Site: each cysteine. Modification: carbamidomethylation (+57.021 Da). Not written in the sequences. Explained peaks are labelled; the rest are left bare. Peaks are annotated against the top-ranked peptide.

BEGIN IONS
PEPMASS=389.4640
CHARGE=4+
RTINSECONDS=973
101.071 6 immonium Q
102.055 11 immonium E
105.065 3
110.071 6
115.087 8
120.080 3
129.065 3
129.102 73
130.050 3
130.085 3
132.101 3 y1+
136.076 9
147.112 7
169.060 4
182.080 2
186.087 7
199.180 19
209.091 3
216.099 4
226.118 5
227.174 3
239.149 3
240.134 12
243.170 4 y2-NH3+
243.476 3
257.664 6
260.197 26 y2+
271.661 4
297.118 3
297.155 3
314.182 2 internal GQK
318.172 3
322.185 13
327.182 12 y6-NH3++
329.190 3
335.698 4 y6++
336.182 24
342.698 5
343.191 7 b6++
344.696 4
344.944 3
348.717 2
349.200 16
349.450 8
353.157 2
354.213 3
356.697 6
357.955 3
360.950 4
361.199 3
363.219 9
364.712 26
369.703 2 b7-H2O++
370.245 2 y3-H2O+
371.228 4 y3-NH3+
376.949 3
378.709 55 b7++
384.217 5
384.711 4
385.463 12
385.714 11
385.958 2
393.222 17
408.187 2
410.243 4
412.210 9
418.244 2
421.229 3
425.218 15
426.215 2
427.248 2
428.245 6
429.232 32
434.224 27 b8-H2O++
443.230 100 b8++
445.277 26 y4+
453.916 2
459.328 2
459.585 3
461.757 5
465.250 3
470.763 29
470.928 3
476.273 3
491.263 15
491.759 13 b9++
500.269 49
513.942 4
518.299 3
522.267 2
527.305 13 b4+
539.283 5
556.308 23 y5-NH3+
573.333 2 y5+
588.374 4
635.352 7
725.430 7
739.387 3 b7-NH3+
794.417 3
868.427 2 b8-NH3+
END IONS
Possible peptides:
* VDRRGTAEPQGQKL (99%)
PTMs: none
Matched intensity: 36%
Bonds covered: 8 of 13
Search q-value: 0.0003
Organism: Homo sapiens

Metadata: The sample derives from Homo sapiens. Conditions of this sample: material: prefrontal cortex, sarkosyl-insoluble filament extract; clinical group: FTLD-TDP type C; extract: sarkosyl-insoluble, chymotrypsin digest; fraction: 3. Proteins were cut into peptides with chymotrypsin. MS/MS on Q Exactive Plus, fragmentation by HCD.